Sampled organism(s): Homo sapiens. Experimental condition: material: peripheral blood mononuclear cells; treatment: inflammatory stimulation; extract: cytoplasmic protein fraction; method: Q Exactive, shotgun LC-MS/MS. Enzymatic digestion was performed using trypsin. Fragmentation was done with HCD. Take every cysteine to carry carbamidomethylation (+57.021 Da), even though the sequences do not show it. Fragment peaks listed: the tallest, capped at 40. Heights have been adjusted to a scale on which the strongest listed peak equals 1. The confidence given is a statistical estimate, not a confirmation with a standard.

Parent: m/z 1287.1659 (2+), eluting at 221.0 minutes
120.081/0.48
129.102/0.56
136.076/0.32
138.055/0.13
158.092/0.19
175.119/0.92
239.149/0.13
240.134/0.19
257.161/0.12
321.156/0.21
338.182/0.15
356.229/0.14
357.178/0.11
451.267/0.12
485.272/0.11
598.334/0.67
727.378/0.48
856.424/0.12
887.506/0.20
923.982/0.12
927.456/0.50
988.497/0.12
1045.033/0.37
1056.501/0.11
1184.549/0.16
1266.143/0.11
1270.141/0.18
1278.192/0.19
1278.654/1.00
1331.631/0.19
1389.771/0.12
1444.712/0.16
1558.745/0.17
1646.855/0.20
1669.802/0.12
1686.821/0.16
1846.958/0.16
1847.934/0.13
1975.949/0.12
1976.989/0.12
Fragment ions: 175.119 -> y1, 338.182 -> y2, 451.267 -> y3, 598.334 -> y4, 727.378 -> y5, 856.424 -> y6, 927.456 -> y7, 1056.501 -> y8, 1184.549 -> y9, 1331.631 -> y10, 1444.712 -> y11, 1558.745 -> y12, 1686.821 -> y13, 1045.033 -> y16^2, 257.161 -> b2, 356.229 -> b3, 485.272 -> b4, 887.506 -> b7, 1389.771 -> b11, 1646.855 -> b13, 1846.958 -> b15, 923.982 -> b15^2, 988.497 -> b16^2, 158.092 -> y1-NH3, 321.156 -> y2-NH3, 1669.802 -> y13-NH3, 239.149 -> b2-H2O, 240.134 -> b2-NH3, 1278.654 -> p-NH3^2, 357.178 -> int(QVE), 120.081 -> imm(F), 136.076 -> imm(Y)
Shortlist:
#1 KQVEVFRQNLFQEAEEFLYR (secure, 99%)
Molecular formula: C118H177N31O34
Theoretical neutral mass: 2572.3074 Da
Precursor mass error: +3.8 ppm
Matched intensity: 84%
Backbone bonds with an ion: 16 of 19
Protein: Proteasome activator complex subunit 2 (PSME2, Q9UL46)
Observed mass: 2572.317 Da